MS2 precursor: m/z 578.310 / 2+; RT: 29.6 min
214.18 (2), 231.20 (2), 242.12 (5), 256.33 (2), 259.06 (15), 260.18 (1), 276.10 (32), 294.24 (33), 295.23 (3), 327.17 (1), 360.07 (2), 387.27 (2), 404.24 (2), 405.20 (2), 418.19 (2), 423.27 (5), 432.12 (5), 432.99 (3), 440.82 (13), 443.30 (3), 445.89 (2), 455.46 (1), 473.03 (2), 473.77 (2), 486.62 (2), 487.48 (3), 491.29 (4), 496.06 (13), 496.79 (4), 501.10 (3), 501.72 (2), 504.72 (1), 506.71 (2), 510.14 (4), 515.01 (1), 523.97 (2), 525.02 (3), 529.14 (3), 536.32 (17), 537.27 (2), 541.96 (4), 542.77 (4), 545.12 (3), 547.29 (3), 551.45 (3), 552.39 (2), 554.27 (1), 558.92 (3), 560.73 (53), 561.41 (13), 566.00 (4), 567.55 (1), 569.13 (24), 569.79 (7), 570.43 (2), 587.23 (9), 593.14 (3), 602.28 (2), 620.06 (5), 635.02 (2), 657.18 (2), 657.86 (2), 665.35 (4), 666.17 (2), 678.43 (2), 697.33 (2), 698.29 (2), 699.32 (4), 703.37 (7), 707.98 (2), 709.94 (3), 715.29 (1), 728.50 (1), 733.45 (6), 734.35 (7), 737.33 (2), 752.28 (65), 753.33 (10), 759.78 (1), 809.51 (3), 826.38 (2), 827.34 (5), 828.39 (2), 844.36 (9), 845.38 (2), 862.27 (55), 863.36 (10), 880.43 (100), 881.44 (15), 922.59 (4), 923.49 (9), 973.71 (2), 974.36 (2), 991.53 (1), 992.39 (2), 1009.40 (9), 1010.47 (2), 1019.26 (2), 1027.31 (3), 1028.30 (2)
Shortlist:
- FQKSELEFK, probability 0.99
Modifications: none | Molecular formula: C54H82N12O16 | Calculated mass: 1154.5972 Da | Explained intensity: 61% | Bond coverage: 7 of 8 | Source protein: N-acetylneuraminate-9-phosphate synthase (NANS, Q9NR45) | Measured neutral mass: 1154.605 Da | Order not shown by the fragments: F1-Q2
Assignments: b2-NH3 = 259.06 | b2 = 276.10 | y2 = 294.24 | b3-NH3 = 387.27 | b3 = 404.24 | y3 = 423.27 | y7++ = 440.82 | b4 = 491.29 | y4 = 536.32 | y4 isotope = 537.27 | parent-H2O++ = 569.13 | y5 = 665.35 | y5 isotope = 666.17 | b6 = 733.45 | y6-H2O = 734.35 | y6 = 752.28 | y6 isotope = 753.33 | b7-H2O = 844.36 | b7 = 862.27 | b7 isotope = 863.36 | y7 = 880.43 | y7 isotope = 881.44 | b8 = 1009.40 | b8 isotope = 1010.47

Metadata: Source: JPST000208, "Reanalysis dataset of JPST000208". The biological material was derived from Homo sapiens. Sample details: material: cultured cells; health: colorectal cancer; mixed cell lines: SW480 (non-metastatic) and SW620 (metastatic). Peptides were produced with trypsin as the protease. Instrument of acquisition: LTQ Orbitrap Velos. Fragment m/z values are accurate only to about 0.5.